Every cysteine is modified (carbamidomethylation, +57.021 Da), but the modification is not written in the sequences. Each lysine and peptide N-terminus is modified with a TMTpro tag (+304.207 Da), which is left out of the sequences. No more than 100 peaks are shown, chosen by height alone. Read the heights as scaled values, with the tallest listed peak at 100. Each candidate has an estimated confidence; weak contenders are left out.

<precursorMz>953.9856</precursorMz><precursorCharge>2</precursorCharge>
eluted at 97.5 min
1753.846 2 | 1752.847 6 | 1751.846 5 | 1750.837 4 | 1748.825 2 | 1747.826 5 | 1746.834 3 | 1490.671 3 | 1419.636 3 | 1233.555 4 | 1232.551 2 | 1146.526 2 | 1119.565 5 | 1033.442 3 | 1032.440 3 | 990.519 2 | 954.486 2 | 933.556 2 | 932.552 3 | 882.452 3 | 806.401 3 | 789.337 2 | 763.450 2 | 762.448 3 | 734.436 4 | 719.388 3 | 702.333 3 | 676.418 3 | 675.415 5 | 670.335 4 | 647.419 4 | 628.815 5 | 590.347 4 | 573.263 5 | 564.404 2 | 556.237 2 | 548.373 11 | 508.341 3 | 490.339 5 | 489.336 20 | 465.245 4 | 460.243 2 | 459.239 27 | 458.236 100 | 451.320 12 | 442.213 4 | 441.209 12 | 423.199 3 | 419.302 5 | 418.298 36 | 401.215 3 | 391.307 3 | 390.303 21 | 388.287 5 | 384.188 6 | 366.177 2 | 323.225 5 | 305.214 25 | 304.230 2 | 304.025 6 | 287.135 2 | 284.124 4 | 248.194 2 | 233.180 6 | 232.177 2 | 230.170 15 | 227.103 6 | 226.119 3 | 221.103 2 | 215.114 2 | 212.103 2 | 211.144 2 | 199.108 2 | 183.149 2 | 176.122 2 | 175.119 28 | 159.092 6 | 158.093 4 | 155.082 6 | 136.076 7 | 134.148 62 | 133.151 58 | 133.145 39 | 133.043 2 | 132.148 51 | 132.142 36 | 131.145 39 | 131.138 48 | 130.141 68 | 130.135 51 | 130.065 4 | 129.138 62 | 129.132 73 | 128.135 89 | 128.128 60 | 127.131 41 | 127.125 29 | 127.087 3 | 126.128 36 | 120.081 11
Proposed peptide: LAWSLGWSEDGPER
Match probability: 99%
Runners-up: none close
Chemical formula: C80[13C]7H128N20[15N]2O26 | Bonds covered: 11 of 13 | Protein: Peroxisomal acyl-coenzyme A oxidase 2 (Acox2, P97562) | Position in protein: 90-103 | Neutral mass: 1905.957 Da | Order taken from the database: S8-E9, P12-E13
Labelled peaks: 458.236 is y4, 128.135 is tag reporter, 129.132 is tag reporter, 130.141 is tag reporter, 129.138 is tag reporter, 134.148 is tag reporter, 128.128 is tag reporter, 133.151 is tag reporter, 130.135 is tag reporter, 132.148 is tag reporter, 131.138 is tag reporter, 127.131 is tag reporter, 131.145 is tag reporter, 133.145 is tag reporter, 126.128 is tag reporter, 132.142 is tag reporter, 418.298 is b1, 127.125 is tag reporter, 175.119 is y1, 459.239 is y4 iso1, 305.214 is tag ion, 390.303 is a1, 489.336 is b2, 441.209 is y4-NH3, 159.092 is imm W, 155.082 is internal GP, 227.103 is internal PE, 384.188 is y3-NH3, 419.302 is b1 iso1, 490.339 is b2 iso1, 675.415 is b3, 573.263 is y5, 158.093 is y1-NH3, 442.213 is y4-NH3 iso1, 647.419 is a3, 284.124 is internal GPE, 127.087 is internal GP-CO, 762.448 is b4, 676.418 is b3 iso1, 1033.442 is y9 iso1, 932.552 is b6, 391.307 is a1 iso1, 401.215 is y3, 1032.440 is y9, 763.450 is b4 iso1, 199.108 is internal PE-CO, 933.556 is b6 iso1, 556.237 is y5-NH3, 176.122 is y1 iso1, 287.135 is y2-NH3, 460.243 is y4 iso2, 789.337 is y7, 1232.551 is y11

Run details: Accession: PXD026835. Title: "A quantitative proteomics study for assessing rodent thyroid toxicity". Source organism: Rattus norvegicus. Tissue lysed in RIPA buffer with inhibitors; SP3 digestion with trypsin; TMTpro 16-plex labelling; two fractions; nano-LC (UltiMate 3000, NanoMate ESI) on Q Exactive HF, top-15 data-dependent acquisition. The sample: strain: Wistar (RjHan:WI), male; material: liver; fraction: 2. Protease used: trypsin. Peptides were fragmented with HCD and the spectra were recorded on Q Exactive HF.